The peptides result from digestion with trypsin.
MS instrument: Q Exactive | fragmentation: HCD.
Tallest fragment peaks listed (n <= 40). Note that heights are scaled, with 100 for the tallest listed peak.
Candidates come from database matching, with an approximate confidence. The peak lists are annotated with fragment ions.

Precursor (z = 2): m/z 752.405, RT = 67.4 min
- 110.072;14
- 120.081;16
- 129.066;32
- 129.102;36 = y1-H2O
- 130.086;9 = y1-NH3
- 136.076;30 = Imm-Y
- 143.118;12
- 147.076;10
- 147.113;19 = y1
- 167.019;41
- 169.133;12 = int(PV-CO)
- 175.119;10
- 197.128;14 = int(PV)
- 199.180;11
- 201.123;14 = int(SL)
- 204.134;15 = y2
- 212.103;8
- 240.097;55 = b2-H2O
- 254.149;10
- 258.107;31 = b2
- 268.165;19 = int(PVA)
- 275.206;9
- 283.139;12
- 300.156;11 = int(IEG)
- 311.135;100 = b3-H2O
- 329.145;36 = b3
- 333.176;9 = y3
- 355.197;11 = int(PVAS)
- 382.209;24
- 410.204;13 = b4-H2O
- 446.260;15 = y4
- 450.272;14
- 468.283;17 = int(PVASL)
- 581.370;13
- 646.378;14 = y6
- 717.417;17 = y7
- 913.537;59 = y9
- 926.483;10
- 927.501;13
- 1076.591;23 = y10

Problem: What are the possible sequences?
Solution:
1. EQAVYPVASLIEGK (0.99)

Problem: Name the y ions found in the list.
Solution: y1, y2, y3, y4, y6, y7, y9 and y10.